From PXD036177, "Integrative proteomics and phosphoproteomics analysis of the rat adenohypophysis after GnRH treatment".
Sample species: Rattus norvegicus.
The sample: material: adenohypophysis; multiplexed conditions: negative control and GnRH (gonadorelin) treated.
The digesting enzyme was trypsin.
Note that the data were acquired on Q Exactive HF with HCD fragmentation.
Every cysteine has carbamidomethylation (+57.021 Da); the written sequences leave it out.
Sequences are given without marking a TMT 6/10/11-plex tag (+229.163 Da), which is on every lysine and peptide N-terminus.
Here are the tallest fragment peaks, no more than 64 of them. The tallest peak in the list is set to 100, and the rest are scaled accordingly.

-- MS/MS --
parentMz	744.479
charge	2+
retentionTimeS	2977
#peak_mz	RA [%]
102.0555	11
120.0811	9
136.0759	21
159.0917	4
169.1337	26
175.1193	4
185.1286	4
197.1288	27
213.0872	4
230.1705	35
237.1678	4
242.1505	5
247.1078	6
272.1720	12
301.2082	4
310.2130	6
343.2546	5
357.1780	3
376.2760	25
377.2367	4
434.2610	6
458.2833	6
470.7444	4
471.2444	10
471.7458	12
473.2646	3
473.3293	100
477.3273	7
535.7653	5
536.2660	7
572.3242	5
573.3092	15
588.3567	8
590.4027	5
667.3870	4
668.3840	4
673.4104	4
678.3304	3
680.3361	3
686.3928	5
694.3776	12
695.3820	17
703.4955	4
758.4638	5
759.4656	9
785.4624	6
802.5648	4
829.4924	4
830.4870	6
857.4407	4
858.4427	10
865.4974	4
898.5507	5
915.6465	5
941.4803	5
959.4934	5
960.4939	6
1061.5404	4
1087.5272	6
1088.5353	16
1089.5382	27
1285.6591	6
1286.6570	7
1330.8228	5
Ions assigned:
y1 +K 376.2760
y2 +T 477.3273
y3 +L 590.4027
y4 +I 703.4955
y5 +V 802.5648
y6 +I 915.6465
b1 +L 343.2546
b2 +D 458.2833
b3 +D 573.3092
b4 +I 686.3928
b5 +V 785.4624
b6 +I 898.5507
b4-H2O 668.3840
tag ion 230.1705
Sequence: LDDIVILTK (99%)
Modifications: only the fixed ones
Matched intensity: 21%
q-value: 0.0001
Source protein: LysM and putative peptidoglycan-binding domain-containing protein 3 (Lysmd3, Q5M836)
Location: 59-67
Protein's organism: Rattus norvegicus